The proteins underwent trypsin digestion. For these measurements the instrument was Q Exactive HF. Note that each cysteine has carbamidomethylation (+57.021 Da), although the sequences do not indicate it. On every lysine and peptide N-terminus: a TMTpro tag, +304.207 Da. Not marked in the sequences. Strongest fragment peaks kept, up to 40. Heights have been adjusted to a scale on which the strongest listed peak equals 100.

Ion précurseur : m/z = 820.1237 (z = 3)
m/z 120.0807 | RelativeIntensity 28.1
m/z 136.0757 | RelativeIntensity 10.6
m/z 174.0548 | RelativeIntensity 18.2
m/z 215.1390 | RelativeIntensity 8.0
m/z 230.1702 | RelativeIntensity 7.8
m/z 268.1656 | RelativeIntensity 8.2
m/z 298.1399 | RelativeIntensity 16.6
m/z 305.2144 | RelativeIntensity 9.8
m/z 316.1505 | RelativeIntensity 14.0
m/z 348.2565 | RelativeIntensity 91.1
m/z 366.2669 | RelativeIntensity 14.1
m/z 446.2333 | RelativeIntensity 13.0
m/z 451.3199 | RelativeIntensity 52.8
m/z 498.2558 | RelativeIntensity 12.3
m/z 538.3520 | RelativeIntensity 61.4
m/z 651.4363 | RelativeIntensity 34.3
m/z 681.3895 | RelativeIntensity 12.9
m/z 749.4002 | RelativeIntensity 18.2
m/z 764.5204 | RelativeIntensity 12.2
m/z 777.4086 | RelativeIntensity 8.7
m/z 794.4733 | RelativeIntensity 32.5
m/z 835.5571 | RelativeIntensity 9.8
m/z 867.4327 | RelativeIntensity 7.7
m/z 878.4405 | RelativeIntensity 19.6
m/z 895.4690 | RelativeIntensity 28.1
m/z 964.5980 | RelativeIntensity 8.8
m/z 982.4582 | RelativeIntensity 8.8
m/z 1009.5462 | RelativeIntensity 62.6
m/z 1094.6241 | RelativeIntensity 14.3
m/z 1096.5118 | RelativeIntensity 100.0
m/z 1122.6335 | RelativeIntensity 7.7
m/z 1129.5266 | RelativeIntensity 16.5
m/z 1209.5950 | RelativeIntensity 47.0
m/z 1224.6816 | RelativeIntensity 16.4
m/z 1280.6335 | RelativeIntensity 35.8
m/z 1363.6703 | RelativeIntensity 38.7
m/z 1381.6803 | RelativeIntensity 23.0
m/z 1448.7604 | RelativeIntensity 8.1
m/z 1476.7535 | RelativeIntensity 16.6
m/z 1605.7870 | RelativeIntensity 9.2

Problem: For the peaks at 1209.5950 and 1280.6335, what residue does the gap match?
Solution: Gap of 71.0385 observed, consistent with residue mass 71.0371 for alanine (A).

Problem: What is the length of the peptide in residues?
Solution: A total of 16 residues.

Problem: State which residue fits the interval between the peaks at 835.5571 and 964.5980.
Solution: Observed 129.0409, residue mass 129.0426, matched to glutamate (E).

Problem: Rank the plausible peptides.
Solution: VDTEEW(diox)IATIEALLSK
Assignment confidence: strong, 90%
Alternative assignments: none close

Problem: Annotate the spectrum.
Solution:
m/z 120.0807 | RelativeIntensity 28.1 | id ?
m/z 136.0757 | RelativeIntensity 10.6 | id ?
m/z 174.0548 | RelativeIntensity 18.2 | id ?
m/z 215.1390 | RelativeIntensity 8.0 | id internal-TI
m/z 230.1702 | RelativeIntensity 7.8 | id ?
m/z 268.1656 | RelativeIntensity 8.2 | id ?
m/z 298.1399 | RelativeIntensity 16.6 | id ?
m/z 305.2144 | RelativeIntensity 9.8 | id intact tag
m/z 316.1505 | RelativeIntensity 14.0 | id ?
m/z 348.2565 | RelativeIntensity 91.1 | id ?
m/z 366.2669 | RelativeIntensity 14.1 | id ?
m/z 446.2333 | RelativeIntensity 13.0 | id ?
m/z 451.3199 | RelativeIntensity 52.8 | id y1
m/z 498.2558 | RelativeIntensity 12.3 | id ?
m/z 538.3520 | RelativeIntensity 61.4 | id y2
m/z 651.4363 | RelativeIntensity 34.3 | id y3
m/z 681.3895 | RelativeIntensity 12.9 | id ?
m/z 749.4002 | RelativeIntensity 18.2 | id b4
m/z 764.5204 | RelativeIntensity 12.2 | id y4
m/z 777.4086 | RelativeIntensity 8.7 | id ?
m/z 794.4733 | RelativeIntensity 32.5 | id ?
m/z 835.5571 | RelativeIntensity 9.8 | id y5
m/z 867.4327 | RelativeIntensity 7.7 | id ?
m/z 878.4405 | RelativeIntensity 19.6 | id b5
m/z 895.4690 | RelativeIntensity 28.1 | id ?
m/z 964.5980 | RelativeIntensity 8.8 | id y6
m/z 982.4582 | RelativeIntensity 8.8 | id ?
m/z 1009.5462 | RelativeIntensity 62.6 | id ?
m/z 1094.6241 | RelativeIntensity 14.3 | id ?
m/z 1096.5118 | RelativeIntensity 100.0 | id b6
m/z 1122.6335 | RelativeIntensity 7.7 | id ?
m/z 1129.5266 | RelativeIntensity 16.5 | id ?
m/z 1209.5950 | RelativeIntensity 47.0 | id b7
m/z 1224.6816 | RelativeIntensity 16.4 | id ?
m/z 1280.6335 | RelativeIntensity 35.8 | id b8
m/z 1363.6703 | RelativeIntensity 38.7 | id b9-18
m/z 1381.6803 | RelativeIntensity 23.0 | id b9
m/z 1448.7604 | RelativeIntensity 8.1 | id ?
m/z 1476.7535 | RelativeIntensity 16.6 | id b10-18
m/z 1605.7870 | RelativeIntensity 9.2 | id b11-18